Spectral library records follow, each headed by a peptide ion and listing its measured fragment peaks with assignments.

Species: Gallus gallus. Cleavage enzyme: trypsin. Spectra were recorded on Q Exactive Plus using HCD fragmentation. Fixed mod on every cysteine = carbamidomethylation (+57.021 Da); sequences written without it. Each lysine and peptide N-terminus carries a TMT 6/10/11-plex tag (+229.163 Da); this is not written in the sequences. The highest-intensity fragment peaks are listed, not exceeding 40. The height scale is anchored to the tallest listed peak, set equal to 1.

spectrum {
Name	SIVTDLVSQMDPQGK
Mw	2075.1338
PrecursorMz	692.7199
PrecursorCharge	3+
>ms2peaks
101.071 [0.086] <imm Q>
120.080 [0.075]
216.097 [0.218] <internal-SQ>
226.117 [0.136] <internal-PQ>
230.169 [0.330] <whole tag>
307.169 [0.091]
321.193 [0.068] <y4-NH3++>
329.707 [0.321] <y4++>
366.706 [0.086]
376.274 [0.396] <y1>
380.703 [0.153]
429.757 [0.070]
430.286 [0.158] <b2>
433.296 [0.532] <y2>
437.245 [0.079]
465.757 [0.089]
494.266 [0.326]
507.314 [0.248]
529.353 [0.180] <b3>
529.784 [0.205]
544.328 [0.098] <y3-NH3>
561.355 [0.173] <y3>
600.353 [0.091]
605.342 [0.079]
620.400 [0.077]
630.395 [0.081] <b4>
658.406 [0.966] <y4>
713.433 [0.070]
735.423 [0.130]
745.426 [1.000] <b5>
773.432 [0.178] <y5>
806.463 [0.099]
812.509 [0.110]
858.510 [0.638] <b6>
887.481 [0.102]
904.479 [0.085] <y6>
957.580 [0.185] <b7>
1018.511 [0.085]
1026.601 [0.069] <b8-H2O>
1058.566 [0.086]
}
Match confidence: 99%

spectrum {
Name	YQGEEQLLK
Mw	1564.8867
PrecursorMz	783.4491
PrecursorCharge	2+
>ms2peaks
101.071 [0.056] <imm Q>
110.071 [0.304]
175.119 [0.084]
176.160 [0.063]
188.160 [0.073]
230.170 [1.000] <whole tag>
248.181 [0.218]
365.239 [0.192] <a1>
376.275 [0.579] <y1>
393.232 [0.368] <b1>
489.359 [0.263] <y2>
493.298 [0.058] <a2>
521.290 [0.186] <b2>
578.308 [0.069] <b3>
591.804 [0.059]
602.443 [0.169] <y3>
679.360 [0.074] <a4>
707.354 [0.209] <b4>
730.496 [0.129] <y4>
751.422 [0.082]
774.442 [0.152] <p-H2O++>
774.936 [0.223] <p-NH3++>
808.403 [0.063] <a5>
836.401 [0.203] <b5>
859.543 [0.125] <y5>
936.467 [0.057] <a6>
964.456 [0.416] <b6>
988.560 [0.057]
1045.611 [0.209] <y7>
1049.534 [0.075]
1077.537 [0.331] <b7>
1156.639 [0.087] <y8-NH3>
1173.674 [0.168] <y8>
1190.624 [0.226] <b8>
1208.624 [0.058]
1336.734 [0.144]
1390.732 [0.060]
1407.767 [0.250]
1408.766 [0.481]
1410.776 [0.574]
}
Match confidence: 99%

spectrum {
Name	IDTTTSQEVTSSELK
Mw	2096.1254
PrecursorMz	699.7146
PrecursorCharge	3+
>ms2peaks
101.071 [0.091] <imm Q>
102.055 [0.128] <imm E>
171.076 [0.132] <internal-TS-H2O>
189.087 [0.086] <internal-TS>
201.124 [0.143] <internal-VT>
216.098 [0.196] <internal-SQ>
230.170 [0.345] <whole tag>
240.097 [0.125] <internal-QE-H2O>
241.082 [0.095]
258.108 [0.209] <internal-QE>
328.113 [0.108]
345.140 [0.091] <internal-SQE>
363.205 [0.098]
372.210 [0.315]
376.275 [1.000] <y1>
406.720 [0.256]
415.233 [0.088]
415.726 [0.231]
458.280 [0.171] <b2>
489.359 [0.889] <y2>
535.268 [0.099]
553.282 [0.315]
559.331 [0.118] <b3>
618.401 [0.355] <y3>
642.361 [0.111] <b4-H2O>
653.342 [0.115]
660.376 [0.328] <b4>
705.433 [0.470] <y4>
743.419 [0.157] <b5-H2O>
761.423 [0.495] <b5>
792.464 [0.472] <y5>
830.444 [0.170] <b6-H2O>
848.455 [0.303] <b6>
893.512 [0.600] <y6>
958.521 [0.095]
976.514 [0.262] <b7>
992.579 [0.106] <y7>
1105.557 [0.544] <b8>
1204.616 [0.118] <b9>
1224.653 [0.140]
}
Match confidence: 99%

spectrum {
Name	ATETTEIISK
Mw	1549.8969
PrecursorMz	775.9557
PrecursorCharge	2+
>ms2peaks
175.156 [0.057]
176.160 [0.063]
188.160 [0.067]
230.170 [1.000] <whole tag>
273.212 [0.220] <a1>
301.207 [0.372] <b1>
376.276 [0.335] <y1>
402.259 [0.156] <b2>
403.223 [0.057]
463.307 [0.557] <y2>
503.303 [0.095] <a3>
531.297 [0.292] <b3>
576.391 [0.378] <y3>
617.317 [0.165]
632.342 [0.173] <b4>
689.473 [0.252] <y4>
712.413 [0.091]
733.390 [0.137] <b5>
753.944 [0.288]
766.439 [0.057]
766.950 [0.389] <p-H2O++>
818.519 [0.131] <y5>
834.438 [0.107] <a6>
844.426 [0.061] <b6-H2O>
862.435 [0.679] <b6>
919.563 [0.170] <y6>
947.518 [0.067] <a7>
975.518 [0.526] <b7>
992.521 [0.058]
1020.614 [0.206] <y7>
1088.604 [0.325] <b8>
1149.655 [0.163] <y8>
1175.628 [0.101] <b9>
1250.709 [0.234] <y9>
1321.745 [0.117]
1375.761 [0.058]
1376.761 [0.072]
1392.778 [0.292]
1393.779 [0.697]
1395.784 [0.338]
}
Match confidence: 99%